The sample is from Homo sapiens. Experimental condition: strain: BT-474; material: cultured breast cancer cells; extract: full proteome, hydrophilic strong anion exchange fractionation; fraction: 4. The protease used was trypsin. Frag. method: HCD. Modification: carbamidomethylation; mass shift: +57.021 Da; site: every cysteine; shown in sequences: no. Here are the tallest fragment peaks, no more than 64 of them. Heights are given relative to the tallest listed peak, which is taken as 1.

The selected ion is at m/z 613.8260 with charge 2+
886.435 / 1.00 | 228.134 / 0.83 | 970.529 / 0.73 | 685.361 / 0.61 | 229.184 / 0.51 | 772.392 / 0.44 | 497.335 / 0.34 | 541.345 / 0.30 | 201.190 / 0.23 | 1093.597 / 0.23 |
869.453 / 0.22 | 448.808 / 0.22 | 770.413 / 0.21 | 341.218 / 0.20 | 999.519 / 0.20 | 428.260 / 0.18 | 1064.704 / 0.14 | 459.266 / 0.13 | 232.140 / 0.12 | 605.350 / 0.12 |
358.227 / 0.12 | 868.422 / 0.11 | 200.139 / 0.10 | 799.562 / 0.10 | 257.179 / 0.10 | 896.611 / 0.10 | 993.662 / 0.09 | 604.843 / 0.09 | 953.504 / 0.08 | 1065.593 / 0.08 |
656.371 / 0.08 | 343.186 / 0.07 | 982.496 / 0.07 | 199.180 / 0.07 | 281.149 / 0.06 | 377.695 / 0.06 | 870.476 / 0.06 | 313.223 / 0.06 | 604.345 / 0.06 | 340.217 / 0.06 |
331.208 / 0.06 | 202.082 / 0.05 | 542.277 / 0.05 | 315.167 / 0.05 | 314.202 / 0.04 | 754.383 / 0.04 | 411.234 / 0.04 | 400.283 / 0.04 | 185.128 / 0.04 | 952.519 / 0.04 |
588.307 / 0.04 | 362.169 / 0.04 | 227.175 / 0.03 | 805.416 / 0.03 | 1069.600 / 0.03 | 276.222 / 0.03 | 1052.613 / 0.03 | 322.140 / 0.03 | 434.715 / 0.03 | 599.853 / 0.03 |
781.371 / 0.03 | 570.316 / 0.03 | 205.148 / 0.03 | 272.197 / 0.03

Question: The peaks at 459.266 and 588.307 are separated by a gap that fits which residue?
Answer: That is a gap of 129.041, so it matches glutamate (E) (residue mass 129.043).

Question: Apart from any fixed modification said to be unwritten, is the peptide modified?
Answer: Yes. Modification(s): carbamylation on the N-terminus.

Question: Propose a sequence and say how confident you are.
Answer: [Carbamyl]-ALINSPEGAVGR
ID confidence: very high, 99%

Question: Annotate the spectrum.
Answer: y9 = 886.435, b2 = 228.134, y7 = 685.361, y8 = 772.392, b3 = 341.218, y10 = 999.519, y5 = 459.266, y2 = 232.140, y9-H2O = 868.422, a2 = 200.139, y7++ = 343.186, y10-NH3 = 982.496, int(LI-CO) = 199.180, y8-H2O++ = 377.695, a3 = 313.223, y3 = 331.208, int(NS) = 202.082, int(INS) = 315.167, y8-H2O = 754.383, y6 = 588.307, int(LI) = 227.175, y9-H2O++ = 434.715

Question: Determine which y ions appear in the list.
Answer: y2, y3, y5, y6, y7, y8, y9 and y10.

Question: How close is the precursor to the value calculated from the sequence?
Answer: By calculation the m/z is 613.8280, which means an error of -3.3 ppm.

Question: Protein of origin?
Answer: Deoxyribonuclease-2-alpha (DNASE2, O00115), residues 66 to 77.

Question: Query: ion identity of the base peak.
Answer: The m/z 886.435 peak is y9, meaning the last 9 residues (NSPEGAVGR), charge 1+.